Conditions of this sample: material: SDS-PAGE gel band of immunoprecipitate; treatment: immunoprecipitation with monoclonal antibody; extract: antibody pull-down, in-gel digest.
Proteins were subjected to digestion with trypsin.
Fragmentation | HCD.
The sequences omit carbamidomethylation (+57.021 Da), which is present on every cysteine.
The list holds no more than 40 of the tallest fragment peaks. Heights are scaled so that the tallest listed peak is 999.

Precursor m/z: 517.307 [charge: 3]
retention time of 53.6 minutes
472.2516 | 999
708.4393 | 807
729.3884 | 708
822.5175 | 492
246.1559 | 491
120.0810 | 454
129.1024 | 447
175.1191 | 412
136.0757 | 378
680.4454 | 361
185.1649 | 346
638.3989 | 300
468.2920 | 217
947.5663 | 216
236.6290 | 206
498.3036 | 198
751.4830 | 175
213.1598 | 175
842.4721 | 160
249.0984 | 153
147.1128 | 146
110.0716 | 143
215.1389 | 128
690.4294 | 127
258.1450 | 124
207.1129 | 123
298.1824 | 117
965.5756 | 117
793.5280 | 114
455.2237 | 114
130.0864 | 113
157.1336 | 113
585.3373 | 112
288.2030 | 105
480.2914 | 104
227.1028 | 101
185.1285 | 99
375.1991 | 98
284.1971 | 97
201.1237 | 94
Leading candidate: ELRVPLIGSLPEAR
Probability: 0.99
Modified residues: none | Chemical formula: C69H120N20O20 | Calculated mass: 1548.8988 Da | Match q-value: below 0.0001 | Protein: Glutaminyl-peptide cyclotransferase-like protein (QPCTL, Q9NXS2)
Peak identities:
| m/z | ion |
|---|---|
| 175.1191 | y1 |
| 201.1237 | internal-SL |
| 215.1389 | a2 |
| 227.1028 | internal-PE |
| 236.6290 | y4++ |
| 246.1559 | y2 |
| 258.1450 | internal-IGS |
| 298.1824 | b5++ |
| 375.1991 | y3 |
| 455.2237 | y4-NH3 |
| 472.2516 | y4 |
| 480.2914 | b4-H2O |
| 498.3036 | b4 |
| 585.3373 | y5 |
| 680.4454 | a6 |
| 690.4294 | b6-H2O |
| 708.4393 | b6 |
| 729.3884 | y7 |
| 842.4721 | y8 |
| 947.5663 | b9-H2O |
| 965.5756 | b9 |
Another precursor seems to contribute: VIALGLPVPR, charge 2, m/z 517.84; its peaks: b2 213.1598, b3 284.1971, y4 468.2920, y6 638.3989, y7 751.4830, y8 822.5175